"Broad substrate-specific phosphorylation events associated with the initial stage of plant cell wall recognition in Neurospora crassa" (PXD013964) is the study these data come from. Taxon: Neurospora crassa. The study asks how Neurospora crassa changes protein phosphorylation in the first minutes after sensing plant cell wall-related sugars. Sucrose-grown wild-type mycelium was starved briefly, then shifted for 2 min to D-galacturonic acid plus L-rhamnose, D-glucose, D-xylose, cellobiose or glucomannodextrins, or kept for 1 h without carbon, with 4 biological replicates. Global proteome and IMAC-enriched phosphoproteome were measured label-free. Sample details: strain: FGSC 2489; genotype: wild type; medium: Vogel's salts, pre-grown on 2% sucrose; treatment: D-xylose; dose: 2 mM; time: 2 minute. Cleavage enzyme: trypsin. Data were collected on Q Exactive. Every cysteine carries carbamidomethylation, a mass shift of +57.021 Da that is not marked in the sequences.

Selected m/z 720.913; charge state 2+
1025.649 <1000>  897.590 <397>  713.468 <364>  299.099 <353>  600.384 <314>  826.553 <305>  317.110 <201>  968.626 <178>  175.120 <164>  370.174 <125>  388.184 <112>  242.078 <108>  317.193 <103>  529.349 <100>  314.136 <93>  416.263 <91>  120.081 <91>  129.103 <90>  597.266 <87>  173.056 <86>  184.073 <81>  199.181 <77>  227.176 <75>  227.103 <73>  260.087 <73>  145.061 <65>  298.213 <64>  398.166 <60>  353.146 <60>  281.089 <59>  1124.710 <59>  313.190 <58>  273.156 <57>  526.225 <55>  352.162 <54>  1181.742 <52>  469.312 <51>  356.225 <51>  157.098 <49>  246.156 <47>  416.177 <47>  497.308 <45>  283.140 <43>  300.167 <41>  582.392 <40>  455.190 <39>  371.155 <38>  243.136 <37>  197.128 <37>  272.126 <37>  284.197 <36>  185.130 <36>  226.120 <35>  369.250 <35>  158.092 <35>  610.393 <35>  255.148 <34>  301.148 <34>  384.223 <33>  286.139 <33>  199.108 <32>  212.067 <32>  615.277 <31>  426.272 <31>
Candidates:
* DGSGVGAALIALVAAR	99%
Modifications: none; Matched intensity: 79%; Observed mass: 1439.811 Da
What each peak is:
1025.649 <1000>(y(11))  897.590 <397>(y(9))  713.468 <364>(y(7))  299.099 <353>(b(4)-18)  600.384 <314>(y(6))  826.553 <305>(y(8))  317.110 <201>(b(4))  968.626 <178>(y(10))  175.120 <164>(y(1))  370.174 <125>(?)  388.184 <112>(a(5))  242.078 <108>(b(3)-18)  317.193 <103>(y(3))  529.349 <100>(y(5))  314.136 <93>(?)  416.263 <91>(y(4))  120.081 <91>(?)  129.103 <90>(internal-GV-28)  597.266 <87>(b(8)-18)  173.056 <86>(b(2))  184.073 <81>(?)  199.181 <77>(internal-LI-28)  227.176 <75>(internal-LI)  227.103 <73>(?)  260.087 <73>(b(3))  145.061 <65>(a(2))  298.213 <64>(internal-ALI)  398.166 <60>(b(5)-18)  353.146 <60>(?)  281.089 <59>(?)  1124.710 <59>(y(12))  313.190 <58>(internal-GAAL)  273.156 <57>(?)  526.225 <55>(b(7)-18)  352.162 <54>(?)  1181.742 <52>(y(13))  469.312 <51>(?)  356.225 <51>(?)  157.098 <49>(internal-GV)  246.156 <47>(y(2))  416.177 <47>(b(5))  497.308 <45>(?)  283.140 <43>(?)  300.167 <41>(y(3)-17)  582.392 <40>(?)  455.190 <39>(b(6)-18)  371.155 <38>(?)  243.136 <37>(?)  197.128 <37>(?)  272.126 <37>(?)  284.197 <36>(internal-ALV)  185.130 <36>(internal-AL)  226.120 <35>(?)  369.250 <35>(internal-AALI)  158.092 <35>(y(1)-17)  610.393 <35>(?)  255.148 <34>(?)  301.148 <34>(?)  384.223 <33>(?)  286.139 <33>(?)  199.108 <32>(?)  212.067 <32>(?)  615.277 <31>(b(8))  426.272 <31>(?)